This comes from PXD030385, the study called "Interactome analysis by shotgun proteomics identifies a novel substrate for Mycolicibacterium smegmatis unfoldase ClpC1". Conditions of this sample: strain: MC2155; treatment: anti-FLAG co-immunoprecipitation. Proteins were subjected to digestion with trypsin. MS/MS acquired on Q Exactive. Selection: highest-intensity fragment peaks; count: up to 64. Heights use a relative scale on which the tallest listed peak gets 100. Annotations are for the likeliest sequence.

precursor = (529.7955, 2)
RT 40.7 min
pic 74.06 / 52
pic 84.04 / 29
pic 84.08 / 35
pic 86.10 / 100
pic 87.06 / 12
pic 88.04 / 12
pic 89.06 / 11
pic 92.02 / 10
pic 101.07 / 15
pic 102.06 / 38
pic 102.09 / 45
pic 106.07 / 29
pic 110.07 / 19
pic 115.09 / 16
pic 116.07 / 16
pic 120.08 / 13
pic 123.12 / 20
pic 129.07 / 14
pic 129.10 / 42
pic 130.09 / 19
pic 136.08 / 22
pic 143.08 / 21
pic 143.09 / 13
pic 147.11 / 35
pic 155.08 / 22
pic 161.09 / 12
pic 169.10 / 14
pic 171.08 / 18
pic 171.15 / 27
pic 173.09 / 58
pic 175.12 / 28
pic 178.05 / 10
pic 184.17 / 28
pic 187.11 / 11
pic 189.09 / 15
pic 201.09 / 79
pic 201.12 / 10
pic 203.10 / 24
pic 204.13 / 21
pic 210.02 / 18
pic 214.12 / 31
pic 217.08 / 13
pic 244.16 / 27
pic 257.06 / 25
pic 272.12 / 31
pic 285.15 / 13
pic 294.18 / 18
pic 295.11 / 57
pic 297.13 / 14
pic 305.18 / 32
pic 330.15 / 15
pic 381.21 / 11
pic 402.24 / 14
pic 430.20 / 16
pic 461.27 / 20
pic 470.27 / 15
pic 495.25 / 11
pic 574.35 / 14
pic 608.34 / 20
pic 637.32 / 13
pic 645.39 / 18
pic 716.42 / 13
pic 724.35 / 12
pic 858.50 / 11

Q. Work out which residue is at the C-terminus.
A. Lysine, i.e. K.

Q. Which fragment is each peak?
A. immonium T at 74.06, immonium E-H2O at 84.04, immonium K-NH3 at 84.08, immonium L/I at 86.10, immonium E at 102.06, y1-H2O at 129.10, y1-NH3 at 130.09, y1 at 147.11, a2 at 173.09, y2-NH3 at 187.11, b2 at 201.09, y2 at 204.13, AAA internal at 214.12, b3 at 272.12, AAAA internal at 285.15, y3 at 305.18, y5 at 461.27, y6 at 574.35, y7 at 645.39, y8 at 716.42, y10 at 858.50

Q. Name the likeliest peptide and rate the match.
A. AEAAAALGVTGK (prob. 99%)